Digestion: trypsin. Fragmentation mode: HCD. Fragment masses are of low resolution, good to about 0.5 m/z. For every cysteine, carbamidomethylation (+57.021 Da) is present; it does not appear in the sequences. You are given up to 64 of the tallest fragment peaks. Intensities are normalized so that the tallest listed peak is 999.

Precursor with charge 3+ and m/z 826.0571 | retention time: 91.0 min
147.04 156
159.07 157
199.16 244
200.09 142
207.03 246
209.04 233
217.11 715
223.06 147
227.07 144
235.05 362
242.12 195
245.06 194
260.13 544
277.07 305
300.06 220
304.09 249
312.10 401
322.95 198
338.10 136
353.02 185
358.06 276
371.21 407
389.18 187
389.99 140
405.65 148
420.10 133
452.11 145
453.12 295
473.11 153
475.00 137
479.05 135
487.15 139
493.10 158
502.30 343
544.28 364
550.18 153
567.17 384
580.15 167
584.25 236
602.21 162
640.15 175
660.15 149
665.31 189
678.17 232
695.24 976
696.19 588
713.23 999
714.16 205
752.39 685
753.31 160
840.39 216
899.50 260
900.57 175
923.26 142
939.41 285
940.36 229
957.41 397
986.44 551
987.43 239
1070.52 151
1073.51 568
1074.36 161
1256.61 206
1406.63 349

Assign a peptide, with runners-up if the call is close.
- EPEDNQPFLADFSSFSYLELK - 99%

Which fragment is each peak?
147.04  y1
199.16  a2
209.04  b2-H2O
227.07  b2
242.12  y2-H2O
260.13  y2
338.10  b3-H2O
371.21  y3-H2O
389.18  y3
405.65  b7 2+
453.12  b4-H2O
502.30  y4
567.17  b5-H2O
665.31  y5
695.24  b6-H2O
713.23  b6
714.16  b6 isotope
752.39  y6
753.31  y6 isotope
899.50  y7
900.57  y7 isotope
939.41  b8-H2O
957.41  b8
986.44  y8
987.43  y8 isotope
1070.52  b9
1073.51  y9
1074.36  y9 isotope
1256.61  b11
1406.63  y12

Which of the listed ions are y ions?
y1, y2, y3, y4, y5, y6, y7, y8, y9 and y12.

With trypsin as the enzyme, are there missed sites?
Missed cleavages: none.

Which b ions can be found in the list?
b2, b6, b7, b8, b9 and b11.